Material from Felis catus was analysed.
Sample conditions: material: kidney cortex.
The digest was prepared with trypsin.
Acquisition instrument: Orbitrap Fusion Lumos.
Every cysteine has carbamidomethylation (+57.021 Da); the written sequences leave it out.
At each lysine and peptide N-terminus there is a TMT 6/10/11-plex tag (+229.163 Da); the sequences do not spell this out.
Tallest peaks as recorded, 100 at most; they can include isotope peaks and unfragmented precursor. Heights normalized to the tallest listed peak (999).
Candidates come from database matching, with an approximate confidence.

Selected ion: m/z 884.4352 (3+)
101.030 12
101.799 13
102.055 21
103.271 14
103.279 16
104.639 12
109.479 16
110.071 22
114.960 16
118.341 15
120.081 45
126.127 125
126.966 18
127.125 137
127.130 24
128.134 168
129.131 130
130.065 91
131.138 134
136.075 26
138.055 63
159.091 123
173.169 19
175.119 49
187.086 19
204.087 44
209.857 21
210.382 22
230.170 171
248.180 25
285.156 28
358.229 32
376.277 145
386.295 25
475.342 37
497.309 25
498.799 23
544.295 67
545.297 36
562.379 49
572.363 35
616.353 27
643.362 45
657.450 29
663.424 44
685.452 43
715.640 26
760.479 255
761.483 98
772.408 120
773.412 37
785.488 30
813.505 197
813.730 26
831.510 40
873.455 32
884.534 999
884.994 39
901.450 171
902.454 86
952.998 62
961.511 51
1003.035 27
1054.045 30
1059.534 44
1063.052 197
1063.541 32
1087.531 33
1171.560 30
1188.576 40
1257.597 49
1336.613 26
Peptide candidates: {"QADVEEWTSWDEDAPTSVK": "99%"}
PTMs: only the fixed ones
Error: +1.3 ppm
Share of listed intensity explained: 54%
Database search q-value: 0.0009
Source protein: Receptor-binding cancer antigen expressed on SiSo cells (EBAG9, A0ABI7WH00)
Taxon: Felis catus
Fragment assignments:
  376.277 y1 +K
  475.342 y2 +V
  562.379 y3 +S
  663.424 y4 +T
  760.479 y5 +P
  831.510 y6 +A
  358.229 b1 +Q
  544.295 b3 +AD
  643.362 b4 +V
  772.408 b5 +E
  901.450 b6 +E
  1087.531 b7 +W
  1188.576 b8 +T
  813.505 y6-H2O
  1171.560 b8-NH3
  1257.597 b9-H2O
  873.455 a6
  1059.534 a7
  102.055 imm. E
  159.091 imm. W
  230.170 whole tag
  126.127 reporter
  127.125 reporter
  127.130 reporter
  128.134 reporter
  129.131 reporter
  131.138 reporter
  545.297 b3 isotope
  761.483 y5 isotope
  773.412 b5 isotope
  902.454 b6 isotope